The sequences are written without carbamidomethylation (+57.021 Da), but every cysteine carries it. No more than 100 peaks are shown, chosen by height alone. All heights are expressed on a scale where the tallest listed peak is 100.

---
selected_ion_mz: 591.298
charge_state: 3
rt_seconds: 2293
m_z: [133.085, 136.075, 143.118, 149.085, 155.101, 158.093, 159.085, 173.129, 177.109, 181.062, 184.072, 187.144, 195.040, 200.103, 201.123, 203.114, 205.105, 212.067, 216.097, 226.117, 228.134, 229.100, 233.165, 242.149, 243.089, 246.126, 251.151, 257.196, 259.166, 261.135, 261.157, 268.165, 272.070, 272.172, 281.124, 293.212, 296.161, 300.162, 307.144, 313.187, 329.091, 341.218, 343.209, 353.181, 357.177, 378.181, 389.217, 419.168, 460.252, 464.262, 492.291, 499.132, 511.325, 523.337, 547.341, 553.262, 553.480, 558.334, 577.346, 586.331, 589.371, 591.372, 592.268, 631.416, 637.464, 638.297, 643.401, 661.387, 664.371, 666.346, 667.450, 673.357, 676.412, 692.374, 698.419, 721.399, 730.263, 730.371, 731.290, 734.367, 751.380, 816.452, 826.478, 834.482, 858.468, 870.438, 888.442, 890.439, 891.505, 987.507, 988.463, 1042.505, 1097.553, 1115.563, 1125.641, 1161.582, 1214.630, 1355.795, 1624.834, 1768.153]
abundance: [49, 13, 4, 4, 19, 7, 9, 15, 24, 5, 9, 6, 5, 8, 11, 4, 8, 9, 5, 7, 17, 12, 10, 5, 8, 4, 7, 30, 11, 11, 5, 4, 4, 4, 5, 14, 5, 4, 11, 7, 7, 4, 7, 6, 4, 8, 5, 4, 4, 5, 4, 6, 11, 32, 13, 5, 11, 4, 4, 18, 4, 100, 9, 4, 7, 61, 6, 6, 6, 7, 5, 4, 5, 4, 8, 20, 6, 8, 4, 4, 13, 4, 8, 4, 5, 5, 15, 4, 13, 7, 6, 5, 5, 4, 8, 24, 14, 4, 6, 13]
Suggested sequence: NNTDIVQVHIPYACK
Certainty: 0.99
Elemental formula: C77H122N22O24S | Calculated monoisotopic mass: 1770.8723 Da | Backbone bonds with an ion: 9 of 14 | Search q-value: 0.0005 | Order taken from the database: N1-D4, P11-Y12, C14-K15
Ion assignments: immonium Y at 136.075, b2-NH3 at 212.067, y2 at 307.144, y3 at 378.181, y5 at 638.297, y11²⁺ at 664.371, y6 at 751.380, y7 at 888.442, y8 at 987.507, y9 at 1115.563, y10 at 1214.630

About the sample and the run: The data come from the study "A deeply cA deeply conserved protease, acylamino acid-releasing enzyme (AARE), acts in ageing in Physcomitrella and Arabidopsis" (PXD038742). Protein cleavage by trypsin. Mass spectrometer: Q Exactive.